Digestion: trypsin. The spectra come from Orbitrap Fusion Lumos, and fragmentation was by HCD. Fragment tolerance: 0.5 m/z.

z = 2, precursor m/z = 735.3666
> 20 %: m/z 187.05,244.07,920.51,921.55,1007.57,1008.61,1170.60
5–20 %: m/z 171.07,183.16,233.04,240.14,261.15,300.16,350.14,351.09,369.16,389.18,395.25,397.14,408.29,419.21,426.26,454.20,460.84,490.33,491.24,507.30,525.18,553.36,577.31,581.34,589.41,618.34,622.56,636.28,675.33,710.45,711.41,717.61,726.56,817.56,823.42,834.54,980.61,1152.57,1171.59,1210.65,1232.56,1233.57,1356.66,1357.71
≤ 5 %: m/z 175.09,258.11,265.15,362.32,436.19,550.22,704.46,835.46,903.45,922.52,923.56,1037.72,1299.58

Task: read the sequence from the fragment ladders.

The precursor at m/z 735.3666, charge 2+, has a neutral mass of 1468.719 Da.

We read the y series from the C-terminus, starting from water plus a proton (19.018):
y1 175.09: +156.07 = R
y3 395.25: +220.16 = a gap (could be G + Y, in either order)
y ion 581.34: +186.09 = a gap (could be W, or A + D, or E + G, or S + V, in either order)
y ion 710.45: +129.11 = E
y ion 823.42: +112.97 = L/I
y ion 920.51: +97.09 = P
y ion 1007.57: +87.06 = S
y ion 1170.60: +163.03 = Y
y ion 1299.58: +128.98 = E
y ion 1356.66: +57.08 = G
The last y ion falls 113.07 short of MH+, which corresponds to L/I

Reading from the N-terminal end, the b series starts at a proton (1.007):
b2 171.07: +170.06 = a gap (could be A + V, or G + L/I, in either order)
b3 300.16: +129.09 = E
b5 550.22: +250.06 = a gap (could be C + F, or C + M(+15.99), or H + L/I, or S + Y, in either order)

What the steps support is LGEYSPLE[186.09][220.16]R; they leave the rest open. Mass does not tell L from I, so L stands for either.

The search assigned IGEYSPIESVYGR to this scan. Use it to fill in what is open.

186.09: SV, 186.100 by calculation
220.16: YG, 220.085 by calculation
The peptide's calculated mass is 1468.720 Da.

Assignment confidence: 0.99
Labelled peaks: 171.07 = b2; 175.09 = y1; 300.16 = b3; 395.25 = y3; 460.84 = y8^2; 550.22 = b5; 581.34 = y5; 710.45 = y6; 711.41 = y6+i; 726.56 = parent-H2O^2; 823.42 = y7; 903.45 = y8-NH3; 920.51 = y8; 921.55 = y8+i; 1007.57 = y9; 1008.61 = y9+i; 1152.57 = y10-H2O; 1170.60 = y10; 1171.59 = y10+i; 1210.65 = a11; 1299.58 = y11; 1356.66 = y12; 1357.71 = y12+i